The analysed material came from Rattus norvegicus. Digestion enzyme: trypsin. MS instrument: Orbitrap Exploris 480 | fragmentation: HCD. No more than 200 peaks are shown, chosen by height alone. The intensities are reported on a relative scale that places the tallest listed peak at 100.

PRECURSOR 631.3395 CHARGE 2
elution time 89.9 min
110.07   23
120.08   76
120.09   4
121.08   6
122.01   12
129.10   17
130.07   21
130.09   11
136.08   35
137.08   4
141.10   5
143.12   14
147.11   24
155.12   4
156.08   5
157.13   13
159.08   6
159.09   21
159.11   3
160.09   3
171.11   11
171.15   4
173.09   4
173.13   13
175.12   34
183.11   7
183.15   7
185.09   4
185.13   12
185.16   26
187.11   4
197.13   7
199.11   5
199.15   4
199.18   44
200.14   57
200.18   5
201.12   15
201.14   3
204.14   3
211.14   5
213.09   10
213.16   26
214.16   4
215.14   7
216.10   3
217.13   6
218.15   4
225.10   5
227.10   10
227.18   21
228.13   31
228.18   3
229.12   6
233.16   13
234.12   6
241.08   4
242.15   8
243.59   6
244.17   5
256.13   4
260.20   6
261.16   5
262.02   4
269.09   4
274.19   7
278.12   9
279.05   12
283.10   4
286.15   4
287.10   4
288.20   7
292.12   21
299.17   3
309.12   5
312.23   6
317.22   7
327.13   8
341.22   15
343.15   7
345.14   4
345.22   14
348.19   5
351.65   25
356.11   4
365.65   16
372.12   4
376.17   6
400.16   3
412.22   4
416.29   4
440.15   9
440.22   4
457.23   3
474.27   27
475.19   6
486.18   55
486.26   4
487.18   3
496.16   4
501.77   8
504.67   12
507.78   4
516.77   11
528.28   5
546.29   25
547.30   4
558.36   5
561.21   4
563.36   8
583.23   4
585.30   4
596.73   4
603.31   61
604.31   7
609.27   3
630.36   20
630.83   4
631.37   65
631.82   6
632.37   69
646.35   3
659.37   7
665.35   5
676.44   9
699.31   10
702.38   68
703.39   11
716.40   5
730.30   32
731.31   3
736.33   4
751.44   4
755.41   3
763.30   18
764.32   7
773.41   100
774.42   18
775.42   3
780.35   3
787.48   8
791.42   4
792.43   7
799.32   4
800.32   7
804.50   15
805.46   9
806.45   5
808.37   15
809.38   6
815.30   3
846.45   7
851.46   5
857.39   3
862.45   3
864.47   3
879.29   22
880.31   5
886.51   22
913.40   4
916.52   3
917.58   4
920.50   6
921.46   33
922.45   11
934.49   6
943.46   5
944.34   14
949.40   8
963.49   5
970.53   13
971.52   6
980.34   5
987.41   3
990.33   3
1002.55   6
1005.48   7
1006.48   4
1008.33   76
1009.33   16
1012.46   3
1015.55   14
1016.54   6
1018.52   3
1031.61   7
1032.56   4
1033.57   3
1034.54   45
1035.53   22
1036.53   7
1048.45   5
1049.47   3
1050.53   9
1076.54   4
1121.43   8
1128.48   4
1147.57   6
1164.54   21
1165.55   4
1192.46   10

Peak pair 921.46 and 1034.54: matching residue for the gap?
The two peaks differ by 113.08; this matches leucine or isoleucine (L/I), residue mass 113.08.

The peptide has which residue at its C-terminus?
Lysine, symbol K.

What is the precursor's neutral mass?
Using (m/z − 1.00728) × 2, the mass is 1260.664 Da.

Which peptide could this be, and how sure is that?
NIIIC(mmts)LPTGSGK, probability 0.99

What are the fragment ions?
129.10 (y1-H2O+) | 130.09 (y1-NH3+) | 147.11 (y1+) | 187.11 (y2-NH3+) | 200.14 (a2+) | 201.14 (a2+ M+1) | 204.14 (y2+) | 228.13 (b2+) | 341.22 (b3+) | 348.19 (y4+) | 528.28 (y6-H2O+) | 546.29 (y6+) | 603.31 (b5+) | 604.31 (b5+ M+1) | 659.37 (y7+) | 808.37 (y8+) | 809.38 (y8+ M+1) | 921.46 (y9+) | 1034.54 (y10+) | 1035.53 (y10+ M+1) | 1036.53 (y10+ M+2)

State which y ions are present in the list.
y1, y2, y4, y6, y7, y8, y9 and y10.

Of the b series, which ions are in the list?
b2, b3 and b5.

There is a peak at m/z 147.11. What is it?
m/z 147.11 is identified as y1+, representing the last residue (K), charge 1+.

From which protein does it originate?
Interferon-induced helicase C domain-containing protein 1 (Ifih1, A6HLW0), residues 326 to 337.